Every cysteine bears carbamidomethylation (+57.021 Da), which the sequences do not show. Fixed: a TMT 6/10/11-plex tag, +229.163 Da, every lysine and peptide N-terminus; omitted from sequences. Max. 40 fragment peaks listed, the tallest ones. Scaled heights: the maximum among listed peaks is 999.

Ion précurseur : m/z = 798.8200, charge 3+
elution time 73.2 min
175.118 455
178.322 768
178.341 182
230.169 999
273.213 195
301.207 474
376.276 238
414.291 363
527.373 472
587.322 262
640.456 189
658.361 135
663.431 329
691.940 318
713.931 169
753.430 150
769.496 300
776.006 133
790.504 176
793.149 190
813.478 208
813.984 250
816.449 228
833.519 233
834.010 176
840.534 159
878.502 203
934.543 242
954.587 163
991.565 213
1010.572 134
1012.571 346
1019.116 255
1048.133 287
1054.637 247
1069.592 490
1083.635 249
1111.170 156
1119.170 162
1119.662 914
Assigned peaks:
- 175.118: y1
- 816.449: y7
- 1012.571: y9
- 1069.592: y10
- 713.931: y11++
- 813.478: y13++
- 934.543: y15++
- 301.207: b1
- 414.291: b2
- 527.373: b3
- 640.456: b4
- 769.496: b5
- 840.534: b6
- 663.431: b8++
- 691.940: b9++
- 833.519: b12++
- 273.213: a1
- 793.149: precursor-NH3+++
- 230.169: tag ion
- 813.984: y13++ 13C
Potential peptides:
1. ALLLEAQKGPVSLQEAIR [0.99]
Molecular formula: C102[13C]8H190N26[15N]2O30; Calculated mass: 2393.4412 Da; Matched intensity: 56%; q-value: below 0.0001; Organism: Homo sapiens; Precursor neutral mass: 2393.438 Da; Residues the ladder does not order: P10-V11, L13-I17

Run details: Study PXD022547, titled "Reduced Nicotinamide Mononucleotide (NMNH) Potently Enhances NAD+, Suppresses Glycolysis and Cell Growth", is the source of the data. The sample material stems from Homo sapiens. Proteins were cut into peptides with trypsin. Fragment spectra were generated by HCD and measured on Orbitrap Fusion Lumos.